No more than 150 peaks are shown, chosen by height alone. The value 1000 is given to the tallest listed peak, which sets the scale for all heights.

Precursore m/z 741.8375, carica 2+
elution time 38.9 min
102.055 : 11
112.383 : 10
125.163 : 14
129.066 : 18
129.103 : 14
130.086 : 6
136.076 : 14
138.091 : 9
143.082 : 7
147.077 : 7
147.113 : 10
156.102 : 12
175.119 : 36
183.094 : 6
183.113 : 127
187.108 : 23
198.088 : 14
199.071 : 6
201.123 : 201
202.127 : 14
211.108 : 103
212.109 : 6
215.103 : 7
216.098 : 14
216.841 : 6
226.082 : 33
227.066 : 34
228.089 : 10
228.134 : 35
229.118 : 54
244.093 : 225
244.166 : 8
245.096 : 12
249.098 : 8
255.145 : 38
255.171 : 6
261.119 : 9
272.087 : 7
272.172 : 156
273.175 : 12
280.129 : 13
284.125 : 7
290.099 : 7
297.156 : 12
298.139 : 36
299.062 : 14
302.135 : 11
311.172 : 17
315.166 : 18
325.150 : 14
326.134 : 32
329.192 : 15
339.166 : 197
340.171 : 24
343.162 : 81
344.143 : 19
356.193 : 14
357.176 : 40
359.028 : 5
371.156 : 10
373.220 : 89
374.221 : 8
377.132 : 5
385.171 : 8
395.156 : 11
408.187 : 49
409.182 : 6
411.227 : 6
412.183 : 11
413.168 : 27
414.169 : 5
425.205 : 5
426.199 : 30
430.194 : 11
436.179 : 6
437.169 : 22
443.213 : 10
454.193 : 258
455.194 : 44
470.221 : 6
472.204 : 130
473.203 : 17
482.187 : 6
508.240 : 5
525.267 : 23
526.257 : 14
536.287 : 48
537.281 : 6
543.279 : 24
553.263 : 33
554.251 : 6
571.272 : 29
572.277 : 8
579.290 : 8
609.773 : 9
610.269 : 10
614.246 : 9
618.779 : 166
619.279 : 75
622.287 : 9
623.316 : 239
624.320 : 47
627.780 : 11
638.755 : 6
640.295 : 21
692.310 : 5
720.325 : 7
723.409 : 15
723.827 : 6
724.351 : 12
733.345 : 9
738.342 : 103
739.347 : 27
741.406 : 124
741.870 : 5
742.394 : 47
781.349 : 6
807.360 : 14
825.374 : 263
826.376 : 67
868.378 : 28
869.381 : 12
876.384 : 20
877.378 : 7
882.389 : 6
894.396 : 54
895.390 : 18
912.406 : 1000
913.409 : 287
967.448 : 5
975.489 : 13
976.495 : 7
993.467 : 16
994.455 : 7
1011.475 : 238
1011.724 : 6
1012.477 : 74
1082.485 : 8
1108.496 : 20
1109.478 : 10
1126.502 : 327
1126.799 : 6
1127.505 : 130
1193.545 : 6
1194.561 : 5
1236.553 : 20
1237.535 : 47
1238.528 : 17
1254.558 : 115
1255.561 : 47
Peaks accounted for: a1 = 102.055, imm. Y = 136.076, y1 = 175.119, int. VS = 187.108, a2 = 201.123, a2 M+1 = 202.127, b2-18 = 211.108, b2-18 M+1 = 212.109, int. DV = 215.103, int. QD-28 = 216.098, int. VQ = 228.134, b2 = 229.118, int. QD = 244.093, int. QD M+1 = 245.096, y2-17 = 255.145, int. SSD-18 = 272.087, y2 = 272.172, y2 M+1 = 273.175, int. DVS-18 = 284.125, int. SSD = 290.099, int. DVS = 302.135, b3-18 = 339.166, b3-18 M+1 = 340.171, int. VQD = 343.162, y3-17 = 356.193, b3 = 357.176, y3 = 373.220, y3 M+1 = 374.221, int. SSDS = 377.132, int. QDVS = 430.194, b4-18 = 454.193, b4-18 M+1 = 455.194, b4 = 472.204, b4 M+1 = 473.203, y4 = 536.287, a5 = 543.279, b5-18 = 553.263, b5-17 = 554.251, b5 = 571.272, b5 M+1 = 572.277, y11-18^2 = 618.779, y11-18^2 M+1 = 619.279, y5 = 623.316, y5 M+1 = 624.320, y11^2 = 627.780, b6-18 = 640.295, y6-18 = 720.325, y6 = 738.342, y6 M+1 = 739.347, y7-18 = 807.360, y7 = 825.374, y7 M+1 = 826.376, y8-18 = 894.396, y8 = 912.406, y8 M+1 = 913.409, y9-18 = 993.467, y9-17 = 994.455, y9 = 1011.475, y9 M+1 = 1012.477, y10-18 = 1108.496, y10-17 = 1109.478, y10 = 1126.502, y10 M+1 = 1127.505, y11-18 = 1236.553, y11-17 = 1237.535, y11-17 M+1 = 1238.528, y11 = 1254.558, y11 M+1 = 1255.561
Plausible peptides:
* EVQDVSSDSYTPR - high, 99%
Modifications: none | Theoretical neutral mass: 1481.6634 Da | Precursor error: -2.0 ppm | Bond coverage: 11 of 12 | Residues whose order the peaks leave open: E1-V2

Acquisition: Source species: Segatella baroniae B14. Sample conditions: strain: B14; material: cells; medium: M2-B. Proteins were digested with trypsin. The peptide ions were fragmented by HCD; the mass spectrometer was Q Exactive HF.